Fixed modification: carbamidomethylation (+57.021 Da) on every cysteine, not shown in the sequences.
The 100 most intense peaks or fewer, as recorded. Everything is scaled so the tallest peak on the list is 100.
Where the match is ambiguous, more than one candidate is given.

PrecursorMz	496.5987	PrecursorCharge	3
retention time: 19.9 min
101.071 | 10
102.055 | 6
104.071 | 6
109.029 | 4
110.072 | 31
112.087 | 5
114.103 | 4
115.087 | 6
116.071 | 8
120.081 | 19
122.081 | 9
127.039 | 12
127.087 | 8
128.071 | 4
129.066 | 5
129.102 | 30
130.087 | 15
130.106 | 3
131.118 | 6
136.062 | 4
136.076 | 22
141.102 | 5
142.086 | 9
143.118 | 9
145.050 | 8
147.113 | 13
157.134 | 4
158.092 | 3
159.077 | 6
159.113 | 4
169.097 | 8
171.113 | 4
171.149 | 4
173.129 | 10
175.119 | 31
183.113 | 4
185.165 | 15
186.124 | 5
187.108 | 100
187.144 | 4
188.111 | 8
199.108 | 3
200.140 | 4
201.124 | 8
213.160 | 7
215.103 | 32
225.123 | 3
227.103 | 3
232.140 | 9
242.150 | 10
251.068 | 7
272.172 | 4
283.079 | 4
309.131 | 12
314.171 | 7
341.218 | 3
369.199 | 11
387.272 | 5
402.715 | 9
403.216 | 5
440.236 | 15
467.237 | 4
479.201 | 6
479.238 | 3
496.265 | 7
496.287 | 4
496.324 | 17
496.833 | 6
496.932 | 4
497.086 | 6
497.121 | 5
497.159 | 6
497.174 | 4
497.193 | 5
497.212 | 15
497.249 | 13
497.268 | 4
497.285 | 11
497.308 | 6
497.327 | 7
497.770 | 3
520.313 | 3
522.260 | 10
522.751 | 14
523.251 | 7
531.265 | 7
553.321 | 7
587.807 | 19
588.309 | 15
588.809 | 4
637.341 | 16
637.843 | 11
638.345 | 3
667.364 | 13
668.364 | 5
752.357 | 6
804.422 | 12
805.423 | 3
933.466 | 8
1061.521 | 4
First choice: DVVLQQ[+0.9840]HNIAHGR 50%; else DVVLQQ[+0.9840]HNLAHGR 50%
Fragment ions, assuming the first:
187.11 → a2
215.10 → b2
175.12 → y1
110.07 → imm(H)
587.81 → y10^2+
637.34 → y11^2+
185.17 → int(VL-28)
440.24 → y4
588.31 → y10^2+ 13C
522.75 → y9-17^2+
667.36 → y6
804.42 → y7
637.84 → y11^2+ 13C
369.20 → y3
242.15 → int(LQ)
101.07 → imm(Q)
232.14 → y2
402.72 → y7^2+
933.47 → y8
188.11 → a2 13C
523.25 → y9-17^2+ 13C
531.27 → y9^2+
314.17 → b3
213.16 → int(VL)
553.32 → y5
112.09 → imm(R-17)
668.36 → y6 13C
403.22 → y7^2+ 13C
588.81 → y10^2+ 13C2
1061.52 → y9
467.24 → y8^2+
805.42 → y7 13C
158.09 → y1-17
341.22 → int(VLQ)
638.35 → y11^2+ 13C2

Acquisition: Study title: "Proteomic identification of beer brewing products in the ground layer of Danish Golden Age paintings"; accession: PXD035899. The sample: material: painting ground layer (canvas). Protein cleavage by trypsin. The spectra come from Q Exactive HF, and fragmentation was by HCD.